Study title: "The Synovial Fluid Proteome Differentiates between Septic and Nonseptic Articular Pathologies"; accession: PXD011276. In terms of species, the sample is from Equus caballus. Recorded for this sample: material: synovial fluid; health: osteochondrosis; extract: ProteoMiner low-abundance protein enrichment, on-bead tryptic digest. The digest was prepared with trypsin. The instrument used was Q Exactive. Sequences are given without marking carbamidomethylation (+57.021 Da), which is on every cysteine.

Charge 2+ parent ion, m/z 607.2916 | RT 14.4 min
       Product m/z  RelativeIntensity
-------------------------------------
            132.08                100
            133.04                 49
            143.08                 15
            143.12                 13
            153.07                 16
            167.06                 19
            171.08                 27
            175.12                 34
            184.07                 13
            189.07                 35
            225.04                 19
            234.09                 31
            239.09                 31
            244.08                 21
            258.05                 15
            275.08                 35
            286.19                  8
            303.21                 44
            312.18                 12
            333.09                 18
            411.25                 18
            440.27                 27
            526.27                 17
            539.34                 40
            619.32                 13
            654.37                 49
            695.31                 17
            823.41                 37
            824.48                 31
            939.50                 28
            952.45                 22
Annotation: y2 +RK at 303.21, y3 +H at 440.27, y4 +V at 539.34, y5 +D at 654.37, y7 +GI at 824.48, y8 +D at 939.50, b2 +NC at 275.08, y2-NH3 at 286.19, b2-NH3 at 258.05, CDG internal at 333.09, Imm-C(cam) at 133.04
Proposed peptide: NCDGIDVHRK
Conf.: 99%
Other possibilities: none found
Modifications: only the fixed ones
Mass error: +1.4 ppm
Precursor neutral mass: 1212.569 Da